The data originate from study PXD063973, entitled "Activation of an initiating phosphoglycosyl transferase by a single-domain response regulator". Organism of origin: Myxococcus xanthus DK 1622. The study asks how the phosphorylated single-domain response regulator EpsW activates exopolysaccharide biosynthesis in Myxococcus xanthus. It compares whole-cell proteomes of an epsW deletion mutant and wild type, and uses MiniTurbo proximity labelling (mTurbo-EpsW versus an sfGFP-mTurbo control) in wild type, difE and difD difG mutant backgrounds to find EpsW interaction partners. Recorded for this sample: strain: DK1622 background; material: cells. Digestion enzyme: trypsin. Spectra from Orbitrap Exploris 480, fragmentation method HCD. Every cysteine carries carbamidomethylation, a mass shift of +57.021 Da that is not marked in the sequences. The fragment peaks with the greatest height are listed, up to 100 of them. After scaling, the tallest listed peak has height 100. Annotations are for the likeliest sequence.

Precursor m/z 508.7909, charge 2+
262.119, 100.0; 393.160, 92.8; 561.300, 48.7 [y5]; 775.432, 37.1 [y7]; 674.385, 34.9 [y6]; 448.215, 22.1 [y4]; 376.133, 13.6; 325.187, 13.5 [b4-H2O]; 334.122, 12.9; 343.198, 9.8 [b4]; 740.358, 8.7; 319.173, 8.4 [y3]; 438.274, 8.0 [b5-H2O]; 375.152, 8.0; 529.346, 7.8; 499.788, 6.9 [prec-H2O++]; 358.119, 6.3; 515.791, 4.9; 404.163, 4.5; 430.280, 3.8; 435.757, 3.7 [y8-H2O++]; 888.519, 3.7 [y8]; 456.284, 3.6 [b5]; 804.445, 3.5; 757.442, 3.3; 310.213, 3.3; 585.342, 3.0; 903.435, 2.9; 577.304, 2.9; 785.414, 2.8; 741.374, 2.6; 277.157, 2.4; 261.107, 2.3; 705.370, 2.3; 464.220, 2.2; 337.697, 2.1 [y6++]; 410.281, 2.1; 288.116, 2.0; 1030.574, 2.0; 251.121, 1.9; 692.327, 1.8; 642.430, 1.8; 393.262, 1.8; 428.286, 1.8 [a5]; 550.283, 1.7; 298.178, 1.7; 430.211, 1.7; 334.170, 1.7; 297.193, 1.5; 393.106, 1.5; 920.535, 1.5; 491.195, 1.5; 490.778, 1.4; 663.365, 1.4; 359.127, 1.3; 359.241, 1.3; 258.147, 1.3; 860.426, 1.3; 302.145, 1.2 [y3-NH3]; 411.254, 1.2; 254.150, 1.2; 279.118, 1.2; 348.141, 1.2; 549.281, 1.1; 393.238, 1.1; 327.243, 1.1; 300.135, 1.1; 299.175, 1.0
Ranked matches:
1. GALTLIESGR 99%
PTMs: none; Error: +1.0 ppm; Bonds covered: 6 of 9; Protein match: ATP synthase epsilon chain (atpC, Q1CX38); Peptide ends: one end was not made by the enzyme; Stretches of unproven order: G1-A2, S8-R10